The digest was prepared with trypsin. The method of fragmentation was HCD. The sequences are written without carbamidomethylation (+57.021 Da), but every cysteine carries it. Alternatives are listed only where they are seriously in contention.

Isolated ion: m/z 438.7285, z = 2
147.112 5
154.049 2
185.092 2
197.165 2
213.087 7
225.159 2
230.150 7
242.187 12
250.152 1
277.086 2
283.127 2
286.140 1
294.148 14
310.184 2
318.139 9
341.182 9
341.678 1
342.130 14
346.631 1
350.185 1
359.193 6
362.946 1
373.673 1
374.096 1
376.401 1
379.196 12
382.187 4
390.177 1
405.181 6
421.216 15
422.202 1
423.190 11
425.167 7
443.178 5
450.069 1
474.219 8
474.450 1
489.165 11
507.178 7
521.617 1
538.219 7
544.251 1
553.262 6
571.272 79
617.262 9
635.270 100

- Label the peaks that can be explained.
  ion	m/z
y1 +K	147.112
y2 +M(+15.99)	294.148
y3 +E	423.190
y4 +D	538.219
y5 +P	635.270
y5^2	318.139
y6^2 +K	382.187
b2 +LK	242.187
y2-CH4SO	230.150
y3-CH4SO	359.193
y3-H2O	405.181
y4-CH4SO	474.219
y5-CH4SO	571.272
y5-H2O	617.262
y5-CH4SO^2	286.140
y6-CH4SO^2	350.185
y6-NH3^2	373.673
b2-NH3	225.159
int PD-CO	185.092
int PD	213.087
int EM(+15.99)	277.086
int KPD	341.182
int PDE	342.130
int PDEM(+15.99)	489.165

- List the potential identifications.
    LKPDEM(+15.99)K 0.99

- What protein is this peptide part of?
  Dihydrolipoamide acetyltransferase component of pyruvate dehydrogenase complex (AZI87_10355, A0A162H3B4, Bdellovibrio bacteriovorus), residues 455 to 461 (not unique: other genes encoding it, 2).

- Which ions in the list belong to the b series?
  b2.

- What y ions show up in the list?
  y1, y2, y3, y4, y5 and y6.